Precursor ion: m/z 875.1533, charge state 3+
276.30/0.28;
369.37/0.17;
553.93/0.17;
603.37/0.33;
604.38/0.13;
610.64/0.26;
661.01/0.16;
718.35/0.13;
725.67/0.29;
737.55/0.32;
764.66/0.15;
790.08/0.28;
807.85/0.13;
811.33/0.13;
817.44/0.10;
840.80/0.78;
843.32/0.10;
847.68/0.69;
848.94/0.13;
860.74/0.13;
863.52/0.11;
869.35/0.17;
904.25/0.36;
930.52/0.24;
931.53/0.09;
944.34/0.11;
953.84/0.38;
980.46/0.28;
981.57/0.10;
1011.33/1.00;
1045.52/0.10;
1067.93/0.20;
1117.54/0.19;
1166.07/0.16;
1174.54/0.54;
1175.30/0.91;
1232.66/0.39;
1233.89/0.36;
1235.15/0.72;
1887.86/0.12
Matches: {"[TMTpro]-K[TMTpro]PGTNLTEEDLVDIVDTR": "secure"}
Mods: a TMTpro tag on the N-terminus and a TMTpro tag on K1 | Chemical formula: C101[13C]14H193N25[15N]4O39 | Error: +0.7 ppm | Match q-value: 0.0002 | Protein's organism: Homo sapiens | Neutral mass: 2622.438 Da
Annotation: [(276.30, "y2"), (603.37, "y5"), (718.35, "y6"), (817.44, "y7"), (930.52, "y8"), (1045.52, "y9"), (944.34, "y17²⁺"), (737.55, "b1"), (369.37, "b1²⁺"), (553.93, "b5²⁺"), (610.64, "b6²⁺"), (661.01, "b7²⁺"), (725.67, "b8²⁺"), (790.08, "b9²⁺"), (847.68, "b10²⁺"), (904.25, "b11²⁺"), (953.84, "b12²⁺"), (1011.33, "b13²⁺"), (1067.93, "b14²⁺"), (1117.54, "b15²⁺"), (863.52, "a3"), (1166.07, "b16-H2O²⁺ or b16-NH3²⁺"), (1174.54, "y10 or b16²⁺"), (869.35, "parent-H2O³⁺"), (604.38, "y5 iso1"), (931.53, "y8 iso1")]

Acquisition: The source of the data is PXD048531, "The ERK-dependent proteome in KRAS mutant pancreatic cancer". Material from Homo sapiens was analysed. Urea lysis, reduction/alkylation, LysC/trypsin digestion, TMTpro 16-plex labelling, high-pH RP fractionation (24 proteome fractions; Fe-NTA then TiO2 phosphoenrichment), nanoLC C18 120 min on Orbitrap Fusion Lumos, SPS-MS3 for proteome, HCD MS2 for phosphoproteome. The sample: material: cultured cells; health: pancreatic ductal adenocarcinoma (KRAS mutant); extract: total peptides (global proteome); multiplexed conditions: SCH772984 1 uM vs vehicle (DMSO), 1 h and 24 h; fraction: 16. Digestion was done with trypsin. Spectra from Orbitrap Fusion Lumos, fragmentation method CID. The fragment scans are low resolution (about ±0.5 m/z).